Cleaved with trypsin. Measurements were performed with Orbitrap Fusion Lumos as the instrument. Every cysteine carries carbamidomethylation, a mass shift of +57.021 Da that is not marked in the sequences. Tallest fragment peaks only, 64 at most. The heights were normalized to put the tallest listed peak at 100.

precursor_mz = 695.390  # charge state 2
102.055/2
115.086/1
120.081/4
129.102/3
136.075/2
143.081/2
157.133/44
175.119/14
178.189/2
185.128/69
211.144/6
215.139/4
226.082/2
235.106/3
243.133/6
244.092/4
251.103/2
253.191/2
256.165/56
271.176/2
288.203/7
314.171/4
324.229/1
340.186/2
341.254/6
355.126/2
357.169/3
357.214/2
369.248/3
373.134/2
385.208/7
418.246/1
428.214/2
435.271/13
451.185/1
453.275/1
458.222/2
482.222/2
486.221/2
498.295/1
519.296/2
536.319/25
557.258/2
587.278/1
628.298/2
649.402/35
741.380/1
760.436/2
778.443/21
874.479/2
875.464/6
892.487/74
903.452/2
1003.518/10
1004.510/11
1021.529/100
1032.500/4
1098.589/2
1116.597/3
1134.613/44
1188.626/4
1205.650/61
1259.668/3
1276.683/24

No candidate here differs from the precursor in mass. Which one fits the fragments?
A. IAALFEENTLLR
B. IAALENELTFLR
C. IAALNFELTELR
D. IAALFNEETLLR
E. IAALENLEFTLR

B - IAALENELTFLR. Matched ions (b and y): 10 for A, 16 for B, 9 for C, 10 for D and 13 for E.

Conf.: 99%
Peak assignments: 175.12 = y(1), 288.20 = y(2), 435.27 = y(3), 536.32 = y(4), 649.40 = y(5), 778.44 = y(6), 892.49 = y(7), 1021.53 = y(8), 1134.61 = y(9), 1205.65 = y(10), 1276.68 = y(11), 185.13 = b(2), 256.17 = b(3), 369.25 = b(4), 498.30 = b(5), 741.38 = b(7), 271.18 = y(2)-NH3, 418.25 = y(3)-NH3, 519.30 = y(4)-NH3, 760.44 = y(6)-H2O, 874.48 = y(7)-H2O, 875.46 = y(7)-NH3, 1003.52 = y(8)-H2O, 1004.51 = y(8)-NH3, 1116.60 = y(9)-H2O, 1188.63 = y(10)-NH3, 1259.67 = y(11)-NH3, 157.13 = a(2), 341.25 = a(4), 115.09 = internal-AA-CO, 143.08 = internal-AA, 215.14 = internal-LT, 226.08 = internal-EN-H2O, 243.13 = internal-LE, 244.09 = internal-EN, 314.17 = internal-ALE, 355.13 = internal-ENE-H2O, 373.13 = internal-ENE, 385.21 = internal-AALE, 428.21 = internal-ALEN, 458.22 = internal-NELT, 486.22 = internal-LENE, 102.06 = immonium E, 120.08 = immonium F